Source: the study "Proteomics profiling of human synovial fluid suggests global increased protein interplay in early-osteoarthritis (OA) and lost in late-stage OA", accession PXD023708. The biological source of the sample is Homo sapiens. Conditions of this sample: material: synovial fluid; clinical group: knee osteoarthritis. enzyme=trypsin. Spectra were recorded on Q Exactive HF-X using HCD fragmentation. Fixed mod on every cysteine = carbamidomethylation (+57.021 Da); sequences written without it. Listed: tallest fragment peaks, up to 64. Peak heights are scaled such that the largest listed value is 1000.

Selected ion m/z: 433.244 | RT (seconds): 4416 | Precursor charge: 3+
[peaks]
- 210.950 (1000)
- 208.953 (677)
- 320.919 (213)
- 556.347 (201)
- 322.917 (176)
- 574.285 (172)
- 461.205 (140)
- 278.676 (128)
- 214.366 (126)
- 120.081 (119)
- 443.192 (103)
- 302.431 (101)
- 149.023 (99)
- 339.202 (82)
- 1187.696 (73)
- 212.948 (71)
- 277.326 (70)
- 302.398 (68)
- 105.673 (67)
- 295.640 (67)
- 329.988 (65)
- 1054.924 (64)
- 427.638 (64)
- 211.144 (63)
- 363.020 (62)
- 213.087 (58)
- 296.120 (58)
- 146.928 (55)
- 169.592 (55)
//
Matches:
1. DPTFIPAPIQAK, probability 0.90
Modified residues: none
Intensity explained: 25%
Bond coverage: 4 of 11
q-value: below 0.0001
Protein's organism: Homo sapiens
Observed mass: 1296.710 Da
Annotated peaks: {"Imm-F": 120.081, "b2": 213.087, "y5²⁺": 278.676, "b3-H2O": 296.120, "PIQ internal": 339.202, "b4-H2O": 443.192, "b4": 461.205, "y5": 556.347, "b5": 574.285}